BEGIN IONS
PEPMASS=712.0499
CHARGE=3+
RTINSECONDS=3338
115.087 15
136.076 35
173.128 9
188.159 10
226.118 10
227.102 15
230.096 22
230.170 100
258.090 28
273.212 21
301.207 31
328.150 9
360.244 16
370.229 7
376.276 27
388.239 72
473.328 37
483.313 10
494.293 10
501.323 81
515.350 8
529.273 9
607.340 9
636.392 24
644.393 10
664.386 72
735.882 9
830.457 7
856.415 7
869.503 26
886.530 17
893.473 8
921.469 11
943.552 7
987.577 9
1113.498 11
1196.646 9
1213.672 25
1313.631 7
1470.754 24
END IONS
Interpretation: (tmt)-ASLYPC(cam)PETPQERK(tmt)
Probability: 99%
Precursor mass error: -0.7 ppm
Bond coverage: 8 of 13
Organism: Mus musculus
Measured neutral mass: 2133.128 Da
Peaks accounted for: 376.276 = y1, 886.530 = y5, 987.577 = y6, 494.293 = y6²⁺, 1213.672 = y8, 607.340 = y8²⁺, 1470.754 = y10, 735.882 = y10²⁺, 301.207 = b1, 388.239 = b2, 501.323 = b3, 664.386 = b4, 921.469 = b6, 515.350 = y2-NH3, 644.393 = y3-NH3, 869.503 = y5-NH3, 1196.646 = y8-NH3, 370.229 = b2-H2O, 483.313 = b3-H2O, 273.212 = a1, 360.244 = a2, 473.328 = a3, 636.392 = a4, 893.473 = a6, 226.118 = int(PQ), 227.102 = int(PE), 230.096 = int(PC(cam)-CO), 258.090 = int(PC(cam)), 328.150 = int(PET), 136.076 = Imm-Y, 230.170 = tag ion

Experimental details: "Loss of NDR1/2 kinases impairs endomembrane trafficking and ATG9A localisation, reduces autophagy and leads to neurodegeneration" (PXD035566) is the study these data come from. Organism: Mus musculus. Proteolytic enzyme: trypsin. Spectra from Orbitrap Eclipse, fragmentation method HCD.